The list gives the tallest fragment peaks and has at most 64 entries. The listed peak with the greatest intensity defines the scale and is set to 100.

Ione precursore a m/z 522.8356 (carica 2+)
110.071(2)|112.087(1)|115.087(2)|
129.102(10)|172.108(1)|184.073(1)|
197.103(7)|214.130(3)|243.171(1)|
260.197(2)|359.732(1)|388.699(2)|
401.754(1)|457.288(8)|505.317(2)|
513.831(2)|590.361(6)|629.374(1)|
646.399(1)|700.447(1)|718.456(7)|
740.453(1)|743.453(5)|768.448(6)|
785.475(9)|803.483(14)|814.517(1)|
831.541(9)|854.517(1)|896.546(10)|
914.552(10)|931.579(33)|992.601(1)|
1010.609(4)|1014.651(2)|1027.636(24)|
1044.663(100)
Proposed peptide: GRLKSSRKL, probability 0.99
Monoisotopic mass: 1043.6564 Da | Mass error: +0.3 ppm | Matched intensity: 59% | Backbone bonds with an ion: 6 of 8 | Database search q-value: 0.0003 | Protein: Mitogen-activated protein kinase kinase kinase kinase 3 (MAP4K3, Q8IVH8) | Protein's organism: Homo sapiens | Precursor neutral mass: 1043.657 Da | Residues whose order the peaks leave open: G1-R2
Fragment matches:
110.071(2) ?|112.087(1) imm. R-NH3|115.087(2) ?|
129.102(10) ?|172.108(1) ?|184.073(1) ?|
197.103(7) b2-NH3+|214.130(3) b2+|243.171(1) y2-NH3+|
260.197(2) y2+|359.732(1) y6++|388.699(2) ?|
401.754(1) ?|457.288(8) b8++|505.317(2) ?|
513.831(2) p-H2O++|590.361(6) y5+|629.374(1) b6+|
646.399(1) ?|700.447(1) y6-H2O+|718.456(7) y6+|
740.453(1) ?|743.453(5) ?|768.448(6) b7-NH3+|
785.475(9) b7+|803.483(14) ?|814.517(1) y7-NH3+|
831.541(9) y7+|854.517(1) ?|896.546(10) b8-NH3+|
914.552(10) ?|931.579(33) ?|992.601(1) ?|
1010.609(4) ?|1014.651(2) ?|1027.636(24) ?|
1044.663(100) p+

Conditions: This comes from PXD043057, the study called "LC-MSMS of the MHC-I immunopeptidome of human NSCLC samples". The biological material was derived from Homo sapiens. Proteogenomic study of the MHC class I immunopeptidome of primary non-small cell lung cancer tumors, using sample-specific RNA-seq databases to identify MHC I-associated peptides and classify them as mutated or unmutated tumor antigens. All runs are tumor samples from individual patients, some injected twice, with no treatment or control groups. Conditions of this sample: material: lung tumor tissue; clinical group: non-small cell lung carcinoma; extract: MHC class I immunoprecipitation (W6/32), eluted peptides. Note that the peptides were measured with no protease digestion. Instrument used: orbitrap.